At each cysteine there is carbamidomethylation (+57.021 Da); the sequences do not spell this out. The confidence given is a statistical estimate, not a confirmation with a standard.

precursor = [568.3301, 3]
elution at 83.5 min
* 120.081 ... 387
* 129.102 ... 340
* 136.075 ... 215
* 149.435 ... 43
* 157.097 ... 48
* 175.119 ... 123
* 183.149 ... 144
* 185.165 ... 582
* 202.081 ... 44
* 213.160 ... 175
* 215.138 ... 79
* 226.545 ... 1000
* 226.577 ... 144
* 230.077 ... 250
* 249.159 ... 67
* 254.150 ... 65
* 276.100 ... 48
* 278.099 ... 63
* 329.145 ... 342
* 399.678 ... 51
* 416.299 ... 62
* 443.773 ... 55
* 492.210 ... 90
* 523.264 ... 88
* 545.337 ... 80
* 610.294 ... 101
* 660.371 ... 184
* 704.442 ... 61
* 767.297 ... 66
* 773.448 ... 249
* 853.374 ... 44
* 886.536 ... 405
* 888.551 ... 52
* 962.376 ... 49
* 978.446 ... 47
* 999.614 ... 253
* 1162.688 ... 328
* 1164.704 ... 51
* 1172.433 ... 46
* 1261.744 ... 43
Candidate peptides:
* LVNDVYILLDEKIR - secure
Chemical formula: C78H131N19O23; Monoisotopic mass: 1701.9665 Da; Intensity explained: 53%; Cleavages seen: 10 of 13; Protein: histidine kinase (CBS1_05110, A0ABX5QST4); Position in protein: 764-777; Order not fixed by the main ion series: L1-V2, N3-D4, K12-I13
Assignments: 175.119 y1 | 416.299 y3 | 545.337 y4 | 660.371 y5 | 773.448 y6 | 886.536 y7 | 443.773 y7++ | 999.614 y8 | 1162.688 y9 | 1261.744 y10 | 213.160 b2 | 185.165 a2 | 202.081 ND-CO internal | 230.077 ND internal | 329.145 VND internal | 492.210 NDVY internal | 136.075 immonium Y

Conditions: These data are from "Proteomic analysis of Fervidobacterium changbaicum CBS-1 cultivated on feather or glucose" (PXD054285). Sample source (organism): Fervidobacterium changbaicum. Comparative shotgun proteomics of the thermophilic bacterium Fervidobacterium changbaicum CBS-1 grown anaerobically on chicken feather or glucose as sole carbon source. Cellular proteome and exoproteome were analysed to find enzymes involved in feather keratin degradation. Sample conditions: strain: CBS-1; genome: CP026721. Protease: trypsin. The data come from Orbitrap Exploris 480.